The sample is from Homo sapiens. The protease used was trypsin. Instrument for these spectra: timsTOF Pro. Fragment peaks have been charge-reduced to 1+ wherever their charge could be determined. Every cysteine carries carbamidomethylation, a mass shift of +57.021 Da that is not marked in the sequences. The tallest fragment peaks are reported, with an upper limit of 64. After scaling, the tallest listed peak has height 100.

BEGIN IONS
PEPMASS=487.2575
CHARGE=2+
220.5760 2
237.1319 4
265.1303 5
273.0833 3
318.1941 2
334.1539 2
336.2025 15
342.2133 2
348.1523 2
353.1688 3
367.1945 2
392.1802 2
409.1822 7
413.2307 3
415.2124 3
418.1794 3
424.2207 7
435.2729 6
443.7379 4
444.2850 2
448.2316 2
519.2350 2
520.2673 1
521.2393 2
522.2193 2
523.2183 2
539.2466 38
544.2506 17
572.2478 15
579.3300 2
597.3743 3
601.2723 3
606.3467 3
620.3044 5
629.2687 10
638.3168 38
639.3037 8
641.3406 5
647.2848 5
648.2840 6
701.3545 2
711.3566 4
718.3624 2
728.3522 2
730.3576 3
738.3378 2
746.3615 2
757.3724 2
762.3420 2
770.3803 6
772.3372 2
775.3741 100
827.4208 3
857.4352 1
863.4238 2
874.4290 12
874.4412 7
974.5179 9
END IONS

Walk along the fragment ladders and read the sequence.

Converting the precursor at m/z 487.2575 (2+) to neutral mass gives 972.500 Da.

In the y series, reading runs from the C-terminus and begins at water plus a proton (19.018):
y ion 367.1945: +348.1767 = a gap, not read here
y ion 424.2207: +57.0262 = G
y ion 539.2466: +115.0259 = tentatively D
y ion 638.3168: +99.0702 = V
y ion 775.3741: +137.0573 = H
y ion 874.4412: +99.0671 = V
Subtracting the last y ion from MH+: 99.07 = V

b series, N-terminal residue first, counted from a proton (1.007):
b ion 336.2025: +335.1952 = a gap, not read here
b ion 435.2729: +99.0704 = V
b ion 770.3803: +335.1074 = a gap, not read here
From the final b ion to the whole peptide (MH+ minus water): 185.12 = possibly G + K (order not shown)

The complement of y 367.1945 lies 163.06 from b 770.3803: Y

From these steps alone: VVHV(115.0259 Da)GY(185.12 Da).

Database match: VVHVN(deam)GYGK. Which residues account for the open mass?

115.0259 = N(deam) (calculated 115.027)
185.12 = GK (calculated 185.116)
The peptide's calculated mass is 972.503 Da.

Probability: 99%
Annotation: 775.3741: y7 | 638.3168: y6 | 539.2466: y5 | 336.2025: b3 | 874.4412: y8 | 409.1822: internal HVN(deam)G | 424.2207: y4 | 770.3803: b7 | 435.2729: b4 | 318.1941: b3-H2O | 367.1945: y3 | 522.2193: y5-NH3